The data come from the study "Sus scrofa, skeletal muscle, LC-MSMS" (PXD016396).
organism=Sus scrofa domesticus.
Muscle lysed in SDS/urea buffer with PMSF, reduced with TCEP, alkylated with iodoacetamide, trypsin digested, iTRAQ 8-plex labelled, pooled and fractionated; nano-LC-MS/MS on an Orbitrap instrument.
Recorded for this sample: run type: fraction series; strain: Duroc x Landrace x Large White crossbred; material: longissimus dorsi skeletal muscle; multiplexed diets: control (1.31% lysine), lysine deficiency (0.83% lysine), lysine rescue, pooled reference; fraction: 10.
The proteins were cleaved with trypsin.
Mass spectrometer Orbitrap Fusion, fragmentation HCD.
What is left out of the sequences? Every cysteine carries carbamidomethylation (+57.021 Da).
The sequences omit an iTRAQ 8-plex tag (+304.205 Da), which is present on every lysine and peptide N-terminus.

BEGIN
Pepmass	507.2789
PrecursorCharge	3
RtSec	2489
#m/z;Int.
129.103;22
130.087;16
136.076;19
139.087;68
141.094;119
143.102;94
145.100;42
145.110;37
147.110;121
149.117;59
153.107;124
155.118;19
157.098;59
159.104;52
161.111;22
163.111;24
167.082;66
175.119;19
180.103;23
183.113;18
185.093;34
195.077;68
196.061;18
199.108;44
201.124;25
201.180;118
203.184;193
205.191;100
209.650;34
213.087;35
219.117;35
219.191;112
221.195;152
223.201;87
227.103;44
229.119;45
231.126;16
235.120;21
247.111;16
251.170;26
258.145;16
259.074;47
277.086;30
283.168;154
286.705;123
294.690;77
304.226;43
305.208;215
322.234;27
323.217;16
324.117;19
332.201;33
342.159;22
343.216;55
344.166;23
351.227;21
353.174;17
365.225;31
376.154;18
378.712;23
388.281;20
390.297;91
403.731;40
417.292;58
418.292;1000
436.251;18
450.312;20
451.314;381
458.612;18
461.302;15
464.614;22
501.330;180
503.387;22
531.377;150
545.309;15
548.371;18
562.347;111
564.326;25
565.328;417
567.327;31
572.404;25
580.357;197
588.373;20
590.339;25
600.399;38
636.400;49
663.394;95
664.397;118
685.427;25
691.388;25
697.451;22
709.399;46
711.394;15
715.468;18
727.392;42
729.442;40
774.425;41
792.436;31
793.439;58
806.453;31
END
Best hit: LM(+15.99)VEM(+15.99)EK, very high
Modifications: oxidation on M2 and oxidation on M5 | Mass error: -6.5 ppm | Intensity explained: 42% | Backbone bonds with an ion: 6 of 6 | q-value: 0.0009 | Precursor neutral mass: 1518.815 Da
Interpreted peaks: {"376.154": "internal M(+15.99)VE", "390.297": "a1", "418.292": "b1", "451.314": "y1", "501.330": "b2-CH4SO", "562.347": "y2-H2O", "565.328": "b2", "580.357": "y2", "600.399": "b3-CH4SO", "636.400": "a3", "663.394": "y3-CH4SO", "664.397": "b3", "727.392": "y3", "729.442": "b4-CH4SO", "792.436": "y4-CH4SO", "793.439": "b4"}